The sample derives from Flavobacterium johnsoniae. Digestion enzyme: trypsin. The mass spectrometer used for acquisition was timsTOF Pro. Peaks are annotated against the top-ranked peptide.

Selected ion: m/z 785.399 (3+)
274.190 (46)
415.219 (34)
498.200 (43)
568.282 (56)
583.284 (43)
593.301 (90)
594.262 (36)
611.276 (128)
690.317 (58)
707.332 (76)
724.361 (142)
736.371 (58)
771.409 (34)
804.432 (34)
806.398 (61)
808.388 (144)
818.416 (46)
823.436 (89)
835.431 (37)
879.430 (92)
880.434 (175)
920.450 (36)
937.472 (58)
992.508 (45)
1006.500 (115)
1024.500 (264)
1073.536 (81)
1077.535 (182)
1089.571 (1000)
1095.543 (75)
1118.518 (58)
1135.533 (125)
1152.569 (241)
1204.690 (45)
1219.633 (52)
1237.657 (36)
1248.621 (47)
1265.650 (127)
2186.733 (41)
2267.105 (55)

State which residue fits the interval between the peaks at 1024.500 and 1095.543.
Spacing 71.043 -> alanine (A), residue mass 71.037.

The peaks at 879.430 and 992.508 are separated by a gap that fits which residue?
The observed gap, 113.078, agrees with the residue mass of leucine or isoleucine (L/I), 113.084.

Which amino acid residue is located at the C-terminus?
Arginine, R.

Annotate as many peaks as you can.
274.19,y2 +VR
593.30,y5 +GFD
808.39,y7 +TN
879.43,y8 +A
992.51,y9 +L
1089.57,y10 +P
498.20,b5
611.28,b6 +I
724.36,b7 +I
823.44,b8 +V
937.47,b9 +N
1024.50,b10 +S
1095.54,b11 +A
1152.57,b12 +G
1265.65,b13 +I
690.32,y6-NH3
594.26,b6-NH3
707.33,b7-NH3
806.40,b8-NH3
920.45,b9-NH3
1006.50,b10-H2O
1077.54,b11-H2O
1135.53,b12-NH3
1248.62,b13-NH3
583.28,a6
1237.66,a13

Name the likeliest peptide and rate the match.
- DPNGNIIVNSAGIPLATNGFDVR: 90%

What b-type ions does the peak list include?
b5, b6, b7, b8, b9, b10, b11, b12 and b13.

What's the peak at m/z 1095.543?
The ion b11 gives the peak at m/z 1095.543; it corresponds to the first 11 residues (DPNGNIIVNSA), charge 1+.

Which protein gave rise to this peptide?
SusC-like TonB-dependent receptor (Fjoh_2043, A5FI95), residues 824 to 846.

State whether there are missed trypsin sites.
It has none.